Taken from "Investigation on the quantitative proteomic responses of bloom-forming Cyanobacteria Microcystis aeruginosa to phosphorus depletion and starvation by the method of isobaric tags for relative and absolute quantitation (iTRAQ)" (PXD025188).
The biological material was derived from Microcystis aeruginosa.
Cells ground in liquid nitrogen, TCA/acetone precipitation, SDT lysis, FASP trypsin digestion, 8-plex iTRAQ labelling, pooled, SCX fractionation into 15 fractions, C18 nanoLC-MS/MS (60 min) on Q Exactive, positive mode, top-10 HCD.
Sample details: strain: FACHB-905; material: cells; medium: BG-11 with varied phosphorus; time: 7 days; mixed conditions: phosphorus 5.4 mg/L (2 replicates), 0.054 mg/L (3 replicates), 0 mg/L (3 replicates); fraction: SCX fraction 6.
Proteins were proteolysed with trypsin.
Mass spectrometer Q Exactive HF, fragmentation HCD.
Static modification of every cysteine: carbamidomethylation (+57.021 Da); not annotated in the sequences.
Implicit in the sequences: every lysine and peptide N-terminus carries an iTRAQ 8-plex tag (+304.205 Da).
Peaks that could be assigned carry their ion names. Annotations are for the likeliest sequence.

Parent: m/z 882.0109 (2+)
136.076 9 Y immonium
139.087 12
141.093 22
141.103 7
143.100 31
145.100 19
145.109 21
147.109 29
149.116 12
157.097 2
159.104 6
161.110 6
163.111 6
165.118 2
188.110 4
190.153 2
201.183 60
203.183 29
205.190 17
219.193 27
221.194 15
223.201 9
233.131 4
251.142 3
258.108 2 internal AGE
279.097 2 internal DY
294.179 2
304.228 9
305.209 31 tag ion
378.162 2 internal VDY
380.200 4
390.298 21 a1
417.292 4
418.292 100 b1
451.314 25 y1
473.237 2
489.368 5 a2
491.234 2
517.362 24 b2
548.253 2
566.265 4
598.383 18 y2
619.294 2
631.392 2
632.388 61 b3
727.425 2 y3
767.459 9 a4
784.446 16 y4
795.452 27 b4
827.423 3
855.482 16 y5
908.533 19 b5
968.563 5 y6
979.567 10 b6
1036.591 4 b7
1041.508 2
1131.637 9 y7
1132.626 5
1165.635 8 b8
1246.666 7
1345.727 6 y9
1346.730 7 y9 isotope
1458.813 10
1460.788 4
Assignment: IVDYLAGEFK
Confidence in the match: confident
Mods: only the fixed ones
Calculated monoisotopic mass: 1762.0126 Da
Share of listed intensity explained: 52%
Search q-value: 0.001
Protein: Chaperone protein DnaK (dnaK, B0JTZ6)
Protein positions: 231-240
Species: Microcystis aeruginosa
Precursor neutral mass: 1762.007 Da